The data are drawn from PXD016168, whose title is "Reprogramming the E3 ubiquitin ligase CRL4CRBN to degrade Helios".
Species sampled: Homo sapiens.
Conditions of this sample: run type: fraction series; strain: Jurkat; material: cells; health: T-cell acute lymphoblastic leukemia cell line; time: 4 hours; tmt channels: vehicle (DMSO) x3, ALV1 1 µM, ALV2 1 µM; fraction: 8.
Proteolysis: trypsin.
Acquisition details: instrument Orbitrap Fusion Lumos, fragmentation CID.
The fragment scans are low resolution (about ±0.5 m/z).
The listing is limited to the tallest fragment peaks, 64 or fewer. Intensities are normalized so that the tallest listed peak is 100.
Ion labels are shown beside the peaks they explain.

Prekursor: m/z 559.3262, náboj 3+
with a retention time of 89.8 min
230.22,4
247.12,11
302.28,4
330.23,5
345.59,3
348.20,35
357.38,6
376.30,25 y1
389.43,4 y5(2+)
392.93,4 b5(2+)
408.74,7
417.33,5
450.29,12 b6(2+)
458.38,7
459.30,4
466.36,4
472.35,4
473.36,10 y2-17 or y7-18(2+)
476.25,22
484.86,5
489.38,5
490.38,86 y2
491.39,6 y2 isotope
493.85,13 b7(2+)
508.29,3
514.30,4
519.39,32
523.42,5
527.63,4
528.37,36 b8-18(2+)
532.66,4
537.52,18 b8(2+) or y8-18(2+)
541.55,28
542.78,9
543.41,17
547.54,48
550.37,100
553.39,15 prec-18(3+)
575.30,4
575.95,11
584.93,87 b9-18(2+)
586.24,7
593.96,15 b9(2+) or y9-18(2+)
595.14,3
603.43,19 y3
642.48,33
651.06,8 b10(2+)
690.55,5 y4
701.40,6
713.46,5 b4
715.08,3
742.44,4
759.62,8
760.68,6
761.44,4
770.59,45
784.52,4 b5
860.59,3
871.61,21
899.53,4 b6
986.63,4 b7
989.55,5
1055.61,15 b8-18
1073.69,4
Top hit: [TMT6plex]-LELQADSSLNK[TMT6plex]
Confidence: firm
Modifications: a TMT 6/10/11-plex tag on the N-terminus and a TMT 6/10/11-plex tag on K11; Elemental formula: C67[13C]8H128N16[15N]2O24; Calculated monoisotopic mass: 1674.9558 Da; Share of listed intensity explained: 42%; Bonds covered: 7 of 10; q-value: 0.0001; Organism: Homo sapiens; Neutral mass: 1674.957 Da; Order not fixed by the main ion series: L1-Q4